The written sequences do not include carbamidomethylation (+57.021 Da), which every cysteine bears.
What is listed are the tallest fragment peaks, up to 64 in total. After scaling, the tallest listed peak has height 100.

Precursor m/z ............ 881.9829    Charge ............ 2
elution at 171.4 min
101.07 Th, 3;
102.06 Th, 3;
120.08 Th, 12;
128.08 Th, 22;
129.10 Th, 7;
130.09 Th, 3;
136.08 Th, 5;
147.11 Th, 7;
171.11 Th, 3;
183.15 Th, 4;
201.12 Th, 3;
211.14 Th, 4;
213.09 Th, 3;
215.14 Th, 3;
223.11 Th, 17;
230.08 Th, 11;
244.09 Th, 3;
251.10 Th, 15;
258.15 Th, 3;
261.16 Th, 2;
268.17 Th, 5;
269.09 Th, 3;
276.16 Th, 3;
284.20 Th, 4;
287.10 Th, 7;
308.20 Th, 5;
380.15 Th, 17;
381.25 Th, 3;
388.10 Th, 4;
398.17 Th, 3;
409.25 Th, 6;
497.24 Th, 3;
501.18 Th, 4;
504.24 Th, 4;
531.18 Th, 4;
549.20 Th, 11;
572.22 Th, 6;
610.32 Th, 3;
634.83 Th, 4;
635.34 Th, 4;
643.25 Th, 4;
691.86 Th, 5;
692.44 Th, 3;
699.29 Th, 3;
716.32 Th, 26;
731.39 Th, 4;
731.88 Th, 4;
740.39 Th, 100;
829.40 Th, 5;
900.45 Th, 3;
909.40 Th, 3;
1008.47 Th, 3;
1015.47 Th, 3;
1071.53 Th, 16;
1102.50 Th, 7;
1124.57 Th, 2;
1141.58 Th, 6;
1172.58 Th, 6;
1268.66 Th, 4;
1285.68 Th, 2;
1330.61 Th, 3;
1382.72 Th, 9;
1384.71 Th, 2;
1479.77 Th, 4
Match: LGLPPLTPEQQEALQ(deam)K
Est. probability: 90%
Chemical formula: C79H131N19O26
Precursor mass error: -0.0 ppm
Backbone bonds with an ion: 7 of 15
Protein: Poly(U)-binding-splicing factor PUF60 (PUF60, Q9UHX1)
Protein positions: 54-69
Labelled peaks: 147.11 [y1], 276.16 [y2], 1071.53 [y9], 1172.58 [y10], 1382.72 [y12], 691.86 [y12++], 1479.77 [y13], 740.39 [y13++], 171.11 [b2], 284.20 [b3], 381.25 [b4], 692.44 [b7], 129.10 [y1-H2O], 130.09 [y1-NH3], 258.15 [y2-H2O], 731.88 [y13-NH3++], 268.17 [internal GLP], 308.20 [internal LPP], 409.25 [internal PPLT], 635.34 [internal PPLTPE], 101.07 [Imm-Q], 102.06 [Imm-E]

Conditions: In terms of species, the sample is from Homo sapiens. Conditions of this sample: material: cells; extract: HLA class I bound peptides (immunoprecipitation); fraction: SCX fraction 1. Fragmentation was done with HCD.